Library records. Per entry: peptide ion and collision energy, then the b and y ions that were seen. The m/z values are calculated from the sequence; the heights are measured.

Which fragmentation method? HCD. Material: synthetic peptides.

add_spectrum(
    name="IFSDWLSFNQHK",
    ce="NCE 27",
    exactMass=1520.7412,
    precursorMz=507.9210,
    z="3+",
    msms=[(147.11, 70, "y1+"), (261.16, 183, "b2+"), (284.17, 90, "y2+"), (337.17, 24, "y5++"), (348.19, 10, "b3+"), (380.69, 68, "y6++"), (412.23, 28, "y3+"), (437.23, 48, "y7++"), (463.22, 25, "b4+"), (526.27, 140, "y4+"), (530.27, 247, "y8++"), (587.79, 123, "y9++"), (631.30, 999, "y10++"), (649.30, 90, "b5+"), (673.34, 211, "y5+"), (704.84, 700, "y11++"), (760.37, 924, "y6+"), (762.38, 36, "b6+"), (873.46, 338, "y7+"), (1059.54, 80, "y8+"), (1174.56, 38, "y9+")]
)

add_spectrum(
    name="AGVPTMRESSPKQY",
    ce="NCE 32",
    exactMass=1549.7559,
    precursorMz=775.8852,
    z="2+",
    msms=[(129.07, 38, "b2+"), (182.08, 84, "y1+"), (228.13, 165, "b3+"), (310.14, 338, "y2+"), (325.19, 24, "b4+"), (426.23, 6, "b5+"), (438.23, 79, "y3+"), (508.75, 10, "b10++"), (535.29, 284, "y4+"), (557.28, 41, "b6+"), (563.27, 245, "y9++"), (621.32, 90, "b12++"), (622.32, 51, "y5+"), (662.32, 740, "y11++"), (685.35, 999, "b13++"), (709.35, 20, "y6+"), (711.86, 33, "y12++"), (713.38, 48, "b7+"), (740.37, 15, "y13++"), (838.39, 12, "y7+"), (842.42, 59, "b8+"), (929.45, 92, "b9+"), (994.50, 40, "y8+"), (1016.48, 545, "b10+"), (1125.54, 74, "y9+"), (1226.58, 81, "y10+"), (1241.63, 624, "b12+"), (1323.64, 474, "y11+")]
)

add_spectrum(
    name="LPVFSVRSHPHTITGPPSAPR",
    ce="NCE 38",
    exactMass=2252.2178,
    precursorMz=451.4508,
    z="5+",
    msms=[(136.59, 13, "y2++"), (175.12, 156, "y1+"), (211.14, 95, "b2+"), (264.15, 44, "y5++"), (272.17, 208, "y2+"), (310.21, 15, "b3+"), (312.68, 40, "y6++"), (343.21, 135, "y3+"), (374.21, 13, "b10+++"), (419.90, 19, "b11+++"), (430.24, 479, "y4+"), (448.25, 12, "y9++"), (453.58, 35, "b12+++"), (491.28, 21, "b13+++"), (512.29, 27, "b9++"), (527.29, 999, "y5+"), (544.31, 6, "b5+"), (560.82, 25, "b10++"), (567.31, 25, "y11++"), (576.32, 12, "b16+++"), (624.35, 45, "y6+"), (629.35, 42, "b11++"), (679.87, 33, "b12++"), (681.37, 23, "y7+"), (782.42, 28, "y8+"), (815.45, 22, "b15++"), (886.51, 6, "b8+"), (912.50, 21, "b17++"), (1023.57, 37, "b9+")]
)

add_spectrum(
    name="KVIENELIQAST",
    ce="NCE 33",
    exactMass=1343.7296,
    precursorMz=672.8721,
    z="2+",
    msms=[(120.07, 237, "y1+"), (207.10, 339, "y2+"), (228.17, 42, "b2+"), (278.13, 26, "y3+"), (341.25, 100, "b3+"), (406.19, 62, "y4+"), (413.74, 119, "b7++"), (470.28, 107, "b8++"), (534.31, 20, "b9++"), (569.83, 65, "b10++"), (584.34, 49, "b5+"), (713.38, 526, "b6+"), (826.47, 999, "b7+"), (939.55, 666, "b8+"), (1067.61, 205, "b9+"), (1138.65, 95, "b10+")]
)

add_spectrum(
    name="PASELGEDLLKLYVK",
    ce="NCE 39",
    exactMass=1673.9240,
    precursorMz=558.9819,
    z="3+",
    msms=[(147.11, 999, "y1+"), (169.10, 874, "b2+"), (246.18, 507, "y2+"), (256.13, 322, "b3+"), (325.72, 33, "y5++"), (382.26, 54, "y6++"), (385.17, 550, "b4+"), (409.24, 454, "y3+"), (438.80, 65, "y7++"), (496.31, 98, "y8++"), (498.26, 233, "b5+"), (522.33, 614, "y4+"), (555.28, 95, "b6+"), (560.83, 28, "y9++"), (589.34, 225, "y10++"), (633.85, 41, "b12++"), (645.89, 189, "y11++"), (650.42, 596, "y5+"), (684.32, 101, "b7+"), (710.41, 37, "y12++"), (753.92, 65, "y13++"), (763.51, 388, "y6+"), (789.44, 45, "y14++"), (799.35, 414, "b8+"), (876.59, 115, "y7+"), (912.43, 111, "b9+"), (991.62, 162, "y8+"), (1025.52, 69, "b10+"), (1120.66, 99, "y9+"), (1177.68, 352, "y10+"), (1290.77, 116, "y11+")]
)

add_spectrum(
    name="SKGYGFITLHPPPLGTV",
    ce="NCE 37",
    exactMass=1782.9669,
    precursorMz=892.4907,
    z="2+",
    msms=[(110.07, 116, "immonium H"), (216.13, 170, "b2+"), (273.16, 70, "b3+"), (436.22, 25, "b4+"), (484.27, 47, "b9++"), (486.29, 166, "y5+"), (493.24, 27, "b5+"), (583.34, 689, "y6+"), (640.31, 24, "b6+"), (680.40, 999, "y7+"), (753.39, 23, "b7+"), (817.46, 57, "y8+"), (854.44, 26, "b8+"), (967.52, 26, "b9+"), (1031.59, 21, "y10+"), (1104.58, 103, "b10+"), (1144.67, 15, "y11+"), (1348.76, 18, "y13+")]
)

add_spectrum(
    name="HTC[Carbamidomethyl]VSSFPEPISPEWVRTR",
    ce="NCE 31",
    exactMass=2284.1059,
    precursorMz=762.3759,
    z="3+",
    msms=[(175.12, 279, "y1+"), (239.11, 485, "b2+"), (276.17, 53, "y2+"), (472.26, 99, "y7++"), (498.21, 54, "b4+"), (515.78, 112, "y8++"), (585.24, 45, "b5+"), (620.84, 689, "y10++"), (671.81, 64, "b12++"), (717.42, 58, "y5+"), (733.89, 535, "y12++"), (807.43, 125, "y13++"), (819.35, 129, "b7+"), (850.94, 139, "y14++"), (877.90, 72, "b15++"), (894.46, 612, "y15++"), (943.99, 278, "y16++"), (1024.01, 999, "y17++"), (1030.54, 94, "y8+"), (1045.44, 126, "b9+"), (1074.53, 649, "y18++"), (1240.68, 89, "y10+")]
)

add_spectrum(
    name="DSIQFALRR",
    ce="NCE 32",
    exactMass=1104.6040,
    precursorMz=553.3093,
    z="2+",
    msms=[(175.12, 268, "y1+"), (203.07, 70, "b2+"), (258.17, 7, "y4++"), (316.15, 49, "b3+"), (331.22, 14, "y2+"), (331.71, 25, "y5++"), (395.74, 75, "y6++"), (444.21, 40, "b4+"), (444.30, 19, "y3+"), (452.28, 81, "y7++"), (495.80, 999, "y8++"), (515.34, 57, "y4+"), (591.28, 19, "b5+"), (662.31, 11, "b6+"), (662.41, 89, "y5+"), (775.40, 4, "b7+"), (790.47, 82, "y6+"), (931.50, 100, "b8+")]
)

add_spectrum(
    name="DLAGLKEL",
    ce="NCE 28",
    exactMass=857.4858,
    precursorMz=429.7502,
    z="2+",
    msms=[(132.10, 199, "y1+"), (229.12, 725, "b2+"), (261.14, 12, "y2+"), (300.16, 81, "b3+"), (315.69, 29, "y6++"), (357.18, 43, "b4+"), (389.24, 275, "y3+"), (470.26, 20, "b5+"), (502.32, 81, "y4+"), (559.34, 415, "y5+"), (630.38, 999, "y6+"), (727.40, 96, "b7+")]
)

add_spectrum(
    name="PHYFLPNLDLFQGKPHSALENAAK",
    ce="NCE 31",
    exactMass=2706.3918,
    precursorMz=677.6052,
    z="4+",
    msms=[(147.11, 132, "y1+"), (218.15, 87, "y2+"), (235.12, 745, "b2+"), (289.19, 51, "y3+"), (329.67, 24, "b5++"), (378.20, 138, "b6++"), (389.22, 26, "y11+++"), (398.18, 143, "b3+"), (403.23, 100, "y4+"), (435.22, 120, "b7++"), (470.75, 25, "y9++"), (491.76, 50, "b8++"), (499.93, 109, "y14+++"), (519.27, 232, "y10++"), (532.27, 90, "y5+"), (537.63, 51, "y15+++"), (545.25, 294, "b4+"), (549.27, 217, "b9++"), (575.97, 44, "y16+++"), (583.32, 47, "y11++"), (605.82, 44, "b10++"), (611.83, 303, "y12++"), (613.66, 23, "y17+++"), (645.36, 76, "y6+"), (658.33, 999, "b5+"), (675.86, 297, "y13++"), (679.35, 45, "b11++"), (684.03, 180, "y19+++"), (716.39, 101, "y7+"), (721.72, 36, "y20+++"), (743.38, 21, "b12++"), (749.39, 696, "y14++"), (755.39, 65, "b6+"), (803.43, 155, "y8+"), (805.94, 279, "y15++"), (854.44, 25, "b23+++"), (863.45, 454, "y16++"), (869.43, 383, "b7+"), (919.99, 105, "y17++"), (940.48, 54, "y9+"), (977.01, 38, "y18++"), (982.51, 68, "b8+"), (1025.54, 88, "y19++"), (1037.54, 438, "y10+"), (1097.54, 238, "b9+"), (1210.63, 69, "b10+"), (1222.65, 58, "y12+")]
)

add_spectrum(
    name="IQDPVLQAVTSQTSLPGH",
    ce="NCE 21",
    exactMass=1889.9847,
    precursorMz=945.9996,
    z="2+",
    msms=[(156.08, 58, "y1+"), (213.10, 19, "y2+"), (242.15, 120, "b2+"), (310.15, 999, "y3+"), (357.18, 202, "b3+"), (423.24, 99, "y4+"), (454.23, 16, "b4+"), (510.27, 82, "y5+"), (553.30, 152, "b5+"), (611.31, 94, "y6+"), (666.38, 225, "b6+"), (669.85, 7, "y13++"), (739.37, 59, "y7+"), (767.91, 265, "y15++"), (794.44, 188, "b7+"), (825.43, 129, "y16++"), (826.41, 183, "y8+"), (865.48, 125, "b8+"), (889.46, 24, "y17++"), (927.45, 319, "y9+"), (964.55, 193, "b9+"), (1026.52, 176, "y10+"), (1065.59, 63, "b10+"), (1097.56, 246, "y11+"), (1152.63, 20, "b11+"), (1225.62, 166, "y12+"), (1280.68, 27, "b12+"), (1338.70, 106, "y13+"), (1381.73, 26, "b13+"), (1437.77, 9, "y14+"), (1468.76, 24, "b14+"), (1534.82, 92, "y15+"), (1581.85, 153, "b15+"), (1649.85, 81, "y16+"), (1735.92, 6, "b17+")]
)